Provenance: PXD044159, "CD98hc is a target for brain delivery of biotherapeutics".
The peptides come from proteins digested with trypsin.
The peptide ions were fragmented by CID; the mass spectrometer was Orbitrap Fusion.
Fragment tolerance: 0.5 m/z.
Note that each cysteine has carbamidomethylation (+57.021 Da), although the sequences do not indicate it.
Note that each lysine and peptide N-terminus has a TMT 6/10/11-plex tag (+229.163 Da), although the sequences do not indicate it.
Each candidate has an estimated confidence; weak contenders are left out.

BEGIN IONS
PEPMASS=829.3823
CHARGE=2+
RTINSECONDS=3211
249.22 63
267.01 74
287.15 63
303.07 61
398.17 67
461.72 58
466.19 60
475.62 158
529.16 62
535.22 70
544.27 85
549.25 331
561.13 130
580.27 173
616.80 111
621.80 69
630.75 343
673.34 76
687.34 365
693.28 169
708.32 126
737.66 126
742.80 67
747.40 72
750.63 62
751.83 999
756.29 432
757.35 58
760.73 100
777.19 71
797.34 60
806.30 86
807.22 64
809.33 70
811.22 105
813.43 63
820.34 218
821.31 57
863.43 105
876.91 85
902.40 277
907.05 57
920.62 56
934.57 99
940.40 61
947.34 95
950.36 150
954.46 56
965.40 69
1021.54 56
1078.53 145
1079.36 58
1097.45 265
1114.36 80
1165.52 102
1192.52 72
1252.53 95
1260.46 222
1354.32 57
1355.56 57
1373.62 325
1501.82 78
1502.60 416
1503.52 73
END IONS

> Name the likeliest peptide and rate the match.
GPCPDGHFYLEH
Match confidence: secure, 99%

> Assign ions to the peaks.
ion	m/z
y3 +LEH	398.17
y4 +Y	561.13
y5 +F	708.32
y7 +GH	902.40
y9 +PD	1114.36
b1 +G	287.15
b3 +PC	544.27
b5 +PD	756.29
b6 +G	813.43
b7 +H	950.36
b7^2	475.62
b8 +F	1097.45
b8^2	549.25
b9 +Y	1260.46
b9^2	630.75
b10 +L	1373.62
b10^2	687.34
b11 +E	1502.60
b11^2	751.83
y2-18	267.01
b10-18	1355.56
precursor-18^2	820.34
b5+i	757.35
b11+i	1503.52

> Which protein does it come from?
Basement membrane-specific heparan sulfate proteoglycan core protein (HSPG2, P98160), residues 503 to 514.

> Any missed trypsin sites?
None present.